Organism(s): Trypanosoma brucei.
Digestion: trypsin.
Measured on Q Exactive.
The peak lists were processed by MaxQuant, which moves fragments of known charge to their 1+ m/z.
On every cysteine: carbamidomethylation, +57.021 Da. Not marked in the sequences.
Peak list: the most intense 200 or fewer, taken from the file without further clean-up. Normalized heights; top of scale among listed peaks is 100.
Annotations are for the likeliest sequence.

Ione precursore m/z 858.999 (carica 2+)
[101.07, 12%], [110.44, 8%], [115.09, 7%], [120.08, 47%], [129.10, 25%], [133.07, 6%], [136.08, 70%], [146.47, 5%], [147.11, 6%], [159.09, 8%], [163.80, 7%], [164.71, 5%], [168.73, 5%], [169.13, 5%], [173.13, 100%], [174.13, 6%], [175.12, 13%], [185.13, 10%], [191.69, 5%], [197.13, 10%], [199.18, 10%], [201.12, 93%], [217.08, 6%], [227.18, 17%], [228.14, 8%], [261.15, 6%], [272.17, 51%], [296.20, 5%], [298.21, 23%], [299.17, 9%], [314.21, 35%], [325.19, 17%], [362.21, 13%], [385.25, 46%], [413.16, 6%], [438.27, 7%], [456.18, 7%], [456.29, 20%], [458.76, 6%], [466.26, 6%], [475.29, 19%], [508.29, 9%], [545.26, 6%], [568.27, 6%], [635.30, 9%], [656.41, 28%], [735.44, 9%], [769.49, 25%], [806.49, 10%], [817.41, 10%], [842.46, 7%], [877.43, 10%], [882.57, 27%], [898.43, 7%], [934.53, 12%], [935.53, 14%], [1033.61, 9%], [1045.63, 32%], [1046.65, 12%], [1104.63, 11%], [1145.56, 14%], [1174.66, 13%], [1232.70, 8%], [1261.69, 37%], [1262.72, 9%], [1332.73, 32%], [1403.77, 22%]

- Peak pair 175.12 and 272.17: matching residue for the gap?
  The separation is 97.05, consistent with proline (P) at residue mass 97.05.

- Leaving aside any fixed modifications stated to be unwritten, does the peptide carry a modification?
  None to report.

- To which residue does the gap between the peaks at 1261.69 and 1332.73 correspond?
  The two peaks differ by 71.04; this matches alanine (A), residue mass 71.04.

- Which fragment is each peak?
  y1 +R 175.12
y2 +P 272.17
y3 +L 385.25
y4 +A 456.29
y6 +SI 656.41
y7 +L 769.49
y8 +L 882.57
y9 +Y 1045.63
y10 +E 1174.66
y13 +AAS 1403.77
b2 +TV 201.12
b3 +L 314.21
b12 1261.69
b13 +A 1332.73
b3-H2O 296.20
b5-H2O 438.27
b8-H2O 817.41
a2 173.13
internal-LA 185.13
internal-LL-CO 199.18
internal-SE 217.08
internal-LL 227.18
internal-IAL 298.21
immonium Y 136.08
a2 M+1 174.13

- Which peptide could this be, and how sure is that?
  TVLAASEYLLSIALPR
Assignment confidence: near certain

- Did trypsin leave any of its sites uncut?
  The peptide contains none.

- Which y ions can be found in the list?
  y1, y2, y3, y4, y6, y7, y8, y9, y10 and y13.

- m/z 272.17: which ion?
  The identity of the m/z 272.17 peak is y2: the last 2 residues (PR), charge 1+.